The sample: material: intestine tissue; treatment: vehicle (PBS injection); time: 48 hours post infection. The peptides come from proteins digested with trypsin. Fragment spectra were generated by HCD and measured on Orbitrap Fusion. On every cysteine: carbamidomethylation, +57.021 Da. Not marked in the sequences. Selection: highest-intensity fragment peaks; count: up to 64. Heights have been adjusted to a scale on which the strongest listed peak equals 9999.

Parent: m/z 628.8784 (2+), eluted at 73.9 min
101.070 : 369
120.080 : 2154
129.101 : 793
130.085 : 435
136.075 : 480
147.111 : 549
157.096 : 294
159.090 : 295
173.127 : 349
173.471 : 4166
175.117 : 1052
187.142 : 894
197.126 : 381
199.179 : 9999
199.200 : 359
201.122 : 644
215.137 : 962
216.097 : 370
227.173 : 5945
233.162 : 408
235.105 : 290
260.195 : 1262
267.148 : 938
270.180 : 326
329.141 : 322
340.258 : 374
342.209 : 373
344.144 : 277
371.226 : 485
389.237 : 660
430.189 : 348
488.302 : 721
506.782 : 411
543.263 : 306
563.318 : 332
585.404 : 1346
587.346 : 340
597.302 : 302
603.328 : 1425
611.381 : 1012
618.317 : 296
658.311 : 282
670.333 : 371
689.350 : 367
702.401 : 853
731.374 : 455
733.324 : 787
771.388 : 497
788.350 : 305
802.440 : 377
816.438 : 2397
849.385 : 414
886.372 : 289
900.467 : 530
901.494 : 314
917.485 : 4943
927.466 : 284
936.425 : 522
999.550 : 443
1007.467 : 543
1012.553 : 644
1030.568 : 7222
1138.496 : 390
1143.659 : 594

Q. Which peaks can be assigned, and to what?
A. [(199.179, "a2"), (1030.568, "y9"), (227.173, "b2"), (917.485, "y8"), (816.438, "y7"), (603.328, "y5"), (260.195, "y2"), (215.137, "internal LT"), (187.142, "internal LT-28"), (702.401, "y6"), (129.101, "y1-18"), (488.302, "y4"), (389.237, "y3"), (1012.553, "y9-18"), (1143.659, "y10"), (147.111, "y1"), (900.467, "y8-17"), (371.226, "y3-18"), (130.085, "y1-17"), (506.782, "y9-18^2"), (197.126, "internal LT-18"), (340.258, "b3"), (216.097, "internal TN"), (430.189, "internal TNVD"), (563.318, "y10-18^2"), (329.141, "internal NVD"), (344.144, "internal DVE")]

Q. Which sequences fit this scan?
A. LILTNVDVELK
P(correct): 0.99

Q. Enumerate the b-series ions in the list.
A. b2 and b3.

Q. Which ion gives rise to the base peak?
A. For m/z 199.179, the assignment is a2: the first 2 residues (LI), charge 1+, minus CO.

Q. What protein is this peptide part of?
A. isocitrate dehydrogenase (NADP(+)) (ROHU_006959, A0A498LB05), residues 509 to 519.